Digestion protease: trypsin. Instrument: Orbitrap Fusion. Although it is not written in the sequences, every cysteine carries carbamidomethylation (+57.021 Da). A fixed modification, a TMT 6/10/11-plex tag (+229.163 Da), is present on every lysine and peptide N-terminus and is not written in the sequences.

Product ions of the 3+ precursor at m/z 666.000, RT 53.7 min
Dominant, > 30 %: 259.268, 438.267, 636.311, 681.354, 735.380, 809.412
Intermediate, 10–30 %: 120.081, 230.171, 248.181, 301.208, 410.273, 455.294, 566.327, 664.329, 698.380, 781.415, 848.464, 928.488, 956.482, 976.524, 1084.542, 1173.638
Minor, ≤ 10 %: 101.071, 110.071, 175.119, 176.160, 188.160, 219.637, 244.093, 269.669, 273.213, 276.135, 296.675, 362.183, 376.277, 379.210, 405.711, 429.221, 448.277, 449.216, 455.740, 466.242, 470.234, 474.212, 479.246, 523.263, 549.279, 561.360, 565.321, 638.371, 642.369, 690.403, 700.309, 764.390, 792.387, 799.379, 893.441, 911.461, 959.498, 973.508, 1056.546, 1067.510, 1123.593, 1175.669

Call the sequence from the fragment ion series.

Converting the precursor at m/z 666.000 (3+) to neutral mass gives 1994.978 Da.

Here is the y series, read from the C-terminus and starting from water plus a proton (19.018):
y1 175.119: +156.101 = R
y3 379.210: +204.091 = a gap, perhaps F + G
y4 466.242: +87.032 = S
y6 700.309: +234.067 = a gap, perhaps M(+15.99) + S
y7 799.379: +99.070 = V
Subtracting the last y ion from MH+: 1196.61 = an open gap

The b ladder begins at 1.007 (a proton) and is read from the N-terminus:
b1 301.208: +300.201 = A with the terminal +229.16
b2 438.267: +137.059 = H
b3 566.327: +128.060 = Q
b4 681.354: +115.027 = D
b5 809.412: +128.058 = Q
b6 956.482: +147.070 = F
b7 1084.542: +128.060 = Q

Given the precursor mass, the b ion at 1084.542 and the y ion at 799.379 break bonds that are 113.07 apart: L/I

That gives AHQDQFQLV[gap 234.067]S[gap 204.091]R; these steps do not settle the rest. I and L are not distinguished.

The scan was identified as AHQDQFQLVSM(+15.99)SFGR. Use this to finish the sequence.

234.067: SM(+15.99), 234.067 by calculation
204.091: FG, 204.090 by calculation
The whole peptide comes to 1994.984 Da, against 1994.978 measured.

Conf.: 99%
Identified fragments: y1 (175.119); y3 (379.210); y4 (466.242); y6 (700.309); y7 (799.379); b1 (301.208); b2 (438.267); b2++ (219.637); b3 (566.327); b4 (681.354); b5 (809.412); b6 (956.482); b7 (1084.542); y3-NH3 (362.183); y4-NH3 (449.216); y5-CH4SO (549.279); y6-CH4SO (636.311); y7-CH4SO (735.380); y8-CH4SO (848.464); y9-CH4SO (976.524); y10-CH4SO (1123.593); b4-NH3 (664.329); b5-NH3 (792.387); b6-NH3++ (470.234); b7-NH3 (1067.510); a1 (273.213); a2 (410.273); a5 (781.415); a6 (928.488); a7 (1056.546); int QD (244.093); int QF (276.135); Imm-Q (101.071); Imm-H (110.071); Imm-F (120.081); cleaved tag (230.171)